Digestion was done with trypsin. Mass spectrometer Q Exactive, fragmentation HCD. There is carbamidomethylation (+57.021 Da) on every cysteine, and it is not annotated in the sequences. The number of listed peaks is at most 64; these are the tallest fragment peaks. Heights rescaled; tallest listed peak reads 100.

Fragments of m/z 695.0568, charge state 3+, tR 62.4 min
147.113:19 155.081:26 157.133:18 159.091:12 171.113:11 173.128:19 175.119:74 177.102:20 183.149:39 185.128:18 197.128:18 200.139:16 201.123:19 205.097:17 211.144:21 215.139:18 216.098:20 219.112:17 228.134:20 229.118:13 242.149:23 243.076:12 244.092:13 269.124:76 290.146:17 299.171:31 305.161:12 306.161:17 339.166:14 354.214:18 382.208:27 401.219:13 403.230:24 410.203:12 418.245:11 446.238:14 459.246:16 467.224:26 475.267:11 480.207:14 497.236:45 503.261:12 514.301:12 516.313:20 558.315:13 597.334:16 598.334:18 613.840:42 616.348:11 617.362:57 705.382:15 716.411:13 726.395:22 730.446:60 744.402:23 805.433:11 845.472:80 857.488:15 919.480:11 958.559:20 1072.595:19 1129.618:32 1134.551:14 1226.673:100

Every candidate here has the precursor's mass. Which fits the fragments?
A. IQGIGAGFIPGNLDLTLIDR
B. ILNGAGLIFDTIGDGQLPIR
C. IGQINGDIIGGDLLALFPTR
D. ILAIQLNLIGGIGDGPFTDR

Answer: A
Looking at matched b and y ions, we get 17 for A, 1 for B, 3 for C and 2 for D.

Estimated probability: 0.99
Peak assignments:
| m/z | ion |
|---|---|
| 155.081 | internal-PG |
| 171.113 | internal-GI |
| 175.119 | y1 |
| 177.102 | internal-GF-CO |
| 183.149 | internal-IP-CO |
| 197.128 | internal-LT-H2O |
| 200.139 | internal-NL-CO |
| 201.123 | internal-LD-CO |
| 205.097 | internal-GF |
| 211.144 | internal-IP |
| 215.139 | internal-LT |
| 228.134 | internal-NL |
| 229.118 | internal-LD |
| 242.149 | b2 |
| 269.124 | internal-PGN |
| 290.146 | y2 |
| 299.171 | b3 |
| 382.208 | internal-IPGN |
| 403.230 | y3 |
| 497.236 | internal-PGNLD |
| 516.313 | y4 |
| 597.334 | b7 |
| 613.840 | y11++ |
| 617.362 | y5 |
| 716.411 | a8 |
| 726.395 | b8-H2O |
| 730.446 | y6 |
| 744.402 | b8 |
| 845.472 | y7 |
| 857.488 | b9 |
| 958.559 | y8 |
| 1072.595 | y9 |
| 1129.618 | y10 |
| 1226.673 | y11 |